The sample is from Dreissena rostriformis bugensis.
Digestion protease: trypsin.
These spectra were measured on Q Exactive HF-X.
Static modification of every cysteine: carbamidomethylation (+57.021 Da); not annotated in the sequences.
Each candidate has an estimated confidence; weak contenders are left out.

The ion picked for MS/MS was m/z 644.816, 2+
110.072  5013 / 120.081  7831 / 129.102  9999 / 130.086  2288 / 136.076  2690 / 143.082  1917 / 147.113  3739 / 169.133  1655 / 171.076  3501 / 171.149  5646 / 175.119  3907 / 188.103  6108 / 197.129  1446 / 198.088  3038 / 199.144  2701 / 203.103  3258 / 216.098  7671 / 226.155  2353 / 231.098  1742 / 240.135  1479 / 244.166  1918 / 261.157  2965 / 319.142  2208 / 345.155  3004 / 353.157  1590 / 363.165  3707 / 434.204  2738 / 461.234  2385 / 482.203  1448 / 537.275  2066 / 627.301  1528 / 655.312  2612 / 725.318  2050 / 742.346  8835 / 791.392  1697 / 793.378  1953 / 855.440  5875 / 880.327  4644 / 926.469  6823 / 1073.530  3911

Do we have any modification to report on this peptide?
No, nothing to report.

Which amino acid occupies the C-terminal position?
Lysine, symbol K.

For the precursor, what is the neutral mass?
Computed: 1287.617 Da. Method: (m/z − 1.00728) × 2.

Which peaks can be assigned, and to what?
147.113 = y1 +K | 261.157 = y2 +N | 461.234 = y4 +AE | 655.312 = y6 +GH | 742.346 = y7 +S | 855.440 = y8 +I | 926.469 = y9 +A | 1073.530 = y10 +F | 537.275 = y10²⁺ | 216.098 = b2 +NT | 363.165 = b3 +F | 434.204 = b4 +A | 129.102 = y1-H2O | 130.086 = y1-NH3 | 725.318 = y7-NH3 | 198.088 = b2-H2O | 345.155 = b3-H2O | 188.103 = a2 | 353.157 = SGHA internal | 110.072 = Imm-H | 120.081 = Imm-F

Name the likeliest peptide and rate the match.
NTFAISGHAENK
Match confidence: 0.99

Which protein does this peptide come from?
Transcription factor BTF3 (DPMN_192604, A0A9D3Y508, Dreissena polymorpha), residues 83 to 94.